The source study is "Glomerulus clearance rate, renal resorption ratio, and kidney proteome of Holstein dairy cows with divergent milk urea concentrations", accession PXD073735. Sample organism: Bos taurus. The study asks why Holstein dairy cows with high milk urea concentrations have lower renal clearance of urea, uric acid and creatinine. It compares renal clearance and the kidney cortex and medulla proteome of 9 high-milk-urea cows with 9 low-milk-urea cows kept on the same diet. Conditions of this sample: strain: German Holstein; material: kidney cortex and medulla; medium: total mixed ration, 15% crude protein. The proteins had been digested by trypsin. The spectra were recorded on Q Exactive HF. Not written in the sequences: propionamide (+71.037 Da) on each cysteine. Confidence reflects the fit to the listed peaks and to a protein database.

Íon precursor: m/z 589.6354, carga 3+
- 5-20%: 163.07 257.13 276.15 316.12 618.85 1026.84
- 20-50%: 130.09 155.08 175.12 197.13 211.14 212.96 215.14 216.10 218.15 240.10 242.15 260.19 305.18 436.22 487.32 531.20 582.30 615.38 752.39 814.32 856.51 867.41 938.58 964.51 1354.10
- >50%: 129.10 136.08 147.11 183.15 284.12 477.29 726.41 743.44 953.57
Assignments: 147.11 y_1 +K, 260.19 y_2 +L, 487.32 y_4 +LN, 615.38 y_5 +Q, 743.44 y_6 +Q, 856.51 y_7 +I, 953.57 y_8 +P, 477.29 y_8++, 618.85 y_11++ +PGE, 216.10 b_2 +SQ, 531.20 b_5 +DEA, 814.32 b_8 +PGE, 129.10 y_1-H2O, 130.09 y_1-NH3, 726.41 y_6-NH3, 284.12 int PGE
Candidate sequences:
* SQDEAPGEPIQQLNLK - secure
Modified residues: none; Molecular formula: C75H123N21O28; Precursor mass error: -0.2 ppm; Backbone bonds with an ion: 9 of 15; Source protein: Fermitin family homolog 3 (FERMT3, Q32LP0); Protein positions: 386-401; Neutral mass: 1765.884 Da; Residues the ladder does not order: S1-Q2, D3-A5, P6-E8, L13-N14